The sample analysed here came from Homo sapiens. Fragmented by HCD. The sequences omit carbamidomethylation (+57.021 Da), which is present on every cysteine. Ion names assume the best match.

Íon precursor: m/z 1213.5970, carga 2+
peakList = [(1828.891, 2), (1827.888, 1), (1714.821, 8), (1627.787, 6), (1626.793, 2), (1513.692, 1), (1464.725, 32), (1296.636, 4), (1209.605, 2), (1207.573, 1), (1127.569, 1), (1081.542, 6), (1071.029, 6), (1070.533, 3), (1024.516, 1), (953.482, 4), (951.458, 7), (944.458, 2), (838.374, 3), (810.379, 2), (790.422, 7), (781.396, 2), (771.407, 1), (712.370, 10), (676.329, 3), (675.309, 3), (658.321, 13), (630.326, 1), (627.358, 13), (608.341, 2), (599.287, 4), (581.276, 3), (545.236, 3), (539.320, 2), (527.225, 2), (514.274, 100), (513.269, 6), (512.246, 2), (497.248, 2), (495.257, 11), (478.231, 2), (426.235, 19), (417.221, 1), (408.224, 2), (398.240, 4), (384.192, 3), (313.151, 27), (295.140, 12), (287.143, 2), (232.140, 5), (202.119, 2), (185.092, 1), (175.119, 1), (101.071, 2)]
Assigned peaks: 175.119 = y1 +R, 232.140 = y2 +G, 417.221 = y4 +GQ, 514.274 = y5 +P, 627.358 = y6 +I, 790.422 = y7 +Y, 953.482 = y8 +Y, 1024.516 = y9 +A, 1081.542 = y10 +G, 1209.605 = y11 +Q, 1296.636 = y12 +S, 1464.725 = y14 +PA, 1627.787 = y15 +Y, 1714.821 = y16 +S, 1070.533 = y20^2+, 287.143 = b2 +(ac)-MI, 384.192 = b3 +P, 599.287 = b5 +SQ, 712.370 = b6 +I, 497.248 = y5-17, 581.276 = b5-18, 781.396 = b7-18, 944.458 = b8-18, 185.092 = internal PS, 295.140 = internal PSQ-18, 313.151 = internal PSQ, 426.235 = internal IPSQ, 512.246 = internal PASQGA, 513.269 = internal PSQIS, 676.329 = internal PSQISY, 101.071 = immonium Q, 1071.029 = y20^2+ M+1
Peptide: (ac)-MIPSQISYPASQGAYYIPGQGR
Match probability: 0.99
Chemical formula: C109H164N28O33S | Precursor mass error: +2.4 ppm | Explained intensity: 81% | Bond coverage: 17 of 21 | Residues whose order the peaks leave open: M1-I2, S4-Q5, P9-A10, G19-Q20